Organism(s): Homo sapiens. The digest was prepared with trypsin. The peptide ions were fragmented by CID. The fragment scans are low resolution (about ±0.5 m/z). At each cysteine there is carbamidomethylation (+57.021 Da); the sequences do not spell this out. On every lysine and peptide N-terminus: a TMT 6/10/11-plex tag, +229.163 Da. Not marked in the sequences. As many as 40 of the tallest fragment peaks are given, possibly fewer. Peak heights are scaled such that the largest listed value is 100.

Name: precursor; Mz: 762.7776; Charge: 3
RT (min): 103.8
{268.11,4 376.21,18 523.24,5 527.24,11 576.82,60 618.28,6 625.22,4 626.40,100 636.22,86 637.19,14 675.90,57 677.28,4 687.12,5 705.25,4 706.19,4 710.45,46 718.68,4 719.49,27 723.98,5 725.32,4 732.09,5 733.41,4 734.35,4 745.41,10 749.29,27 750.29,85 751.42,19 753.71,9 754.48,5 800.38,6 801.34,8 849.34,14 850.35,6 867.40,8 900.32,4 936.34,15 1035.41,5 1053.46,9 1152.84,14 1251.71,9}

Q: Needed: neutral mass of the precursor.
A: In daltons, 2285.311, from (m/z − 1.00728) × 3.

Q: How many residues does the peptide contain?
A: Number of residues: 16.

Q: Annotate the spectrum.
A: y1 = 376.21, y3 = 636.22, y4 = 750.29, y5 = 849.34, y6 = 936.34, y11²⁺ = 710.45, b5 = 867.40, b7 = 1053.46, b7²⁺ = 527.24, b8²⁺ = 576.82, b9 = 1251.71, b9²⁺ = 626.40, b10²⁺ = 675.90, b11²⁺ = 719.49, y3-H2O = 618.28, y4-NH3 = 733.41, y3 iso1 = 637.19, y4 iso1 = 751.42, y5 iso1 = 850.35

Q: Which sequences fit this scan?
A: IYTFIGEVVVSVNPYK
Confidence in the match: very strong

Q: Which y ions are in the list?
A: y1, y3, y4, y5, y6 and y11.